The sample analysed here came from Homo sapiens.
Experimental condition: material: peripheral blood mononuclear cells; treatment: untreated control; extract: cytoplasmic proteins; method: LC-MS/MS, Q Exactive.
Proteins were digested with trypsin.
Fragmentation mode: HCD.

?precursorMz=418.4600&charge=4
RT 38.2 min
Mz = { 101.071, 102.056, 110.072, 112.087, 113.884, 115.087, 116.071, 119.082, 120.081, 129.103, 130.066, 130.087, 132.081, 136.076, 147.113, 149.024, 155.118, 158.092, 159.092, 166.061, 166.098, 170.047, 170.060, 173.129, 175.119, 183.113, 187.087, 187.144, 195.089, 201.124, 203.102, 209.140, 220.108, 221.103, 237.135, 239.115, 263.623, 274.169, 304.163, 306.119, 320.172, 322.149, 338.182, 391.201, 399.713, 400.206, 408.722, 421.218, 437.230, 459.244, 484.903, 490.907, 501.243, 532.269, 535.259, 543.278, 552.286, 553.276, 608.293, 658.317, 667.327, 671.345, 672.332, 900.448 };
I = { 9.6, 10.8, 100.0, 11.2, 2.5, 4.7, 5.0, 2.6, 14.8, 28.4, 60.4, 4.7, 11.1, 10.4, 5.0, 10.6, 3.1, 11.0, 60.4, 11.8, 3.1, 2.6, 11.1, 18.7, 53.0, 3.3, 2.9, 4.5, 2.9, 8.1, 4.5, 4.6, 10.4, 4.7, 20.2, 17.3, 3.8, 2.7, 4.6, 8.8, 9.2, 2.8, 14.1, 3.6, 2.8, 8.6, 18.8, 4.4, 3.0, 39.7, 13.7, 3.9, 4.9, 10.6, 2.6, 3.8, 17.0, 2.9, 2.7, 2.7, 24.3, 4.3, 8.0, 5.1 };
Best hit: TVHTEWTQRDLER (prob. 99%)
Elemental formula: C71H111N23O24
Monoisotopic mass: 1669.8172 Da
Mass error: -3.8 ppm
Peak identities:
m/z 101.071: imm. Q
m/z 102.056: imm. E
m/z 110.072: imm. H
m/z 112.087: imm. R-NH3
m/z 158.092: y1-NH3
m/z 159.092: imm. W
m/z 173.129: a2
m/z 175.119: y1
m/z 183.113: b2-H2O
m/z 201.124: b2
m/z 209.140: int. VH-CO
m/z 221.103: int. HT-H2O
m/z 237.135: int. VH
m/z 239.115: int. HT
m/z 304.163: y2
m/z 320.172: b3-H2O
m/z 338.182: b3
m/z 399.713: y6-H2O^2
m/z 400.206: y6-NH3^2
m/z 408.722: y6^2
m/z 421.218: b4-H2O
m/z 459.244: y7^2
m/z 490.907: y11^3
m/z 501.243: int. TQRD
m/z 532.269: y4
m/z 543.278: y8-H2O^2
m/z 552.286: y8^2
m/z 608.293: y9-NH3^2
m/z 658.317: y10-H2O^2
m/z 667.327: y10^2
m/z 671.345: y5-NH3
m/z 900.448: y7-NH3